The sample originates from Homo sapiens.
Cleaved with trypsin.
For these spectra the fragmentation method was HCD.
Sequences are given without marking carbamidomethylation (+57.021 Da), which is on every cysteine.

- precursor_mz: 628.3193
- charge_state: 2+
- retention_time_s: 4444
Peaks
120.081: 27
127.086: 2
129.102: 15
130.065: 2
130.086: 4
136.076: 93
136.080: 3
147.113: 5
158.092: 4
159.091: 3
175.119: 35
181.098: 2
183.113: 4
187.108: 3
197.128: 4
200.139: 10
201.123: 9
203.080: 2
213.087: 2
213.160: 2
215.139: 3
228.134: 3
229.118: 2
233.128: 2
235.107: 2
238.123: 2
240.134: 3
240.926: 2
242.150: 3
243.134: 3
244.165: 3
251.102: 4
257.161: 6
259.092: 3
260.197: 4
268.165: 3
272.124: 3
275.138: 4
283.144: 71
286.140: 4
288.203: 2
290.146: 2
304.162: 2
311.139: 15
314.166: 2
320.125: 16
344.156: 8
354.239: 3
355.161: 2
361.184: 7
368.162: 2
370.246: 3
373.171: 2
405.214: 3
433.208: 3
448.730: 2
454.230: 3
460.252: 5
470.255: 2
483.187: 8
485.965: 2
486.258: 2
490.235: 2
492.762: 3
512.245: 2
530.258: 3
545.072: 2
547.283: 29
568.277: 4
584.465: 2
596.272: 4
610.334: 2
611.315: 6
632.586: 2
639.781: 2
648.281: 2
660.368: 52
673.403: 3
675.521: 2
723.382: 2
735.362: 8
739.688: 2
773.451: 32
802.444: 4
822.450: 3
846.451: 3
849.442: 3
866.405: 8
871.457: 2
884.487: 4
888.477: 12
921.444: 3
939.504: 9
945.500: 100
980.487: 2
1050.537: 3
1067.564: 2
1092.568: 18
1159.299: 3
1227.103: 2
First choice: YFGDIISVGQ(deam)R (prob. 99%)
Modified residues: deamidation on Q10 | Elemental formula: C57H86N14O18 | Theoretical neutral mass: 1254.6245 Da | Share of listed intensity explained: 72% | Bond coverage: 10 of 10 | Protein's organism: Homo sapiens | Measured neutral mass: 1254.624 Da | Order not shown by the fragments: none
Assignments: {"120.081": "F immonium", "136.076": "Y immonium", "158.092": "y1-NH3", "175.119": "y1", "183.113": "int IS-H2O", "187.108": "int SV", "201.123": "int IS", "229.118": "int DI", "283.144": "a2", "286.140": "int GDI", "304.162": "y2", "311.139": "b2", "320.125": "int FGD", "344.156": "y3-NH3", "361.184": "y3", "368.162": "b3", "373.171": "int SVGQ(deam)", "433.208": "int FGDI", "460.252": "y4", "483.187": "b4", "530.258": "y5-NH3", "547.283": "y5", "568.277": "a5", "596.272": "b5", "660.368": "y6", "773.451": "y7", "871.457": "y8-NH3", "888.477": "y8", "945.500": "y9", "1092.568": "y10"}